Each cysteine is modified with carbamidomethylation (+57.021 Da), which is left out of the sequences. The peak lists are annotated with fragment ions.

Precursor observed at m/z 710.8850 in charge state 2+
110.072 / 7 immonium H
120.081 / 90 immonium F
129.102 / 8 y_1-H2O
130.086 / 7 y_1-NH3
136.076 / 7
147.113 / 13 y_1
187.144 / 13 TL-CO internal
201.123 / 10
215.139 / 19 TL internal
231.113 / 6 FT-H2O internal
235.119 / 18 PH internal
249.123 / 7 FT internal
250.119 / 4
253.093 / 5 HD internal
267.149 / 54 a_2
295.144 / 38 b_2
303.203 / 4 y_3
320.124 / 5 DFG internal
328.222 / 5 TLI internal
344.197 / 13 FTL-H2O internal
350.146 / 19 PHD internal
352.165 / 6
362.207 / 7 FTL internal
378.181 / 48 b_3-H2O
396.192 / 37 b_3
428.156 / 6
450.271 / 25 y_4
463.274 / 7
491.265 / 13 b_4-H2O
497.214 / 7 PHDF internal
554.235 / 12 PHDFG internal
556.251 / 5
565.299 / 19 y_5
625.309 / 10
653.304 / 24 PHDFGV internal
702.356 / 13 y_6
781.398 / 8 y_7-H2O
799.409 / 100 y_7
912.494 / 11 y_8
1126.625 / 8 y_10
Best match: FFTLIPHDFGVK - very strong
Mods: none | Calculated monoisotopic mass: 1419.7551 Da | Error: +0.3 ppm | Matched intensity: 92% | Bonds covered: 9 of 11 | Measured neutral mass: 1419.755 Da

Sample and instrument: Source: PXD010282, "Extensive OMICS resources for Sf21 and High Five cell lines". The study covers Spodoptera frugiperda and Trichoplusia ni. Sample conditions: strain: Sf21; material: cells; extract: tryptic peptides, high pH reversed-phase prefractionated; method: MaxQuant Andromeda peak list, HCD FTMS. enzyme=trypsin. These are deconvoluted peaks, so an ion of higher charge, the precursor included, can appear at its 1+ m/z.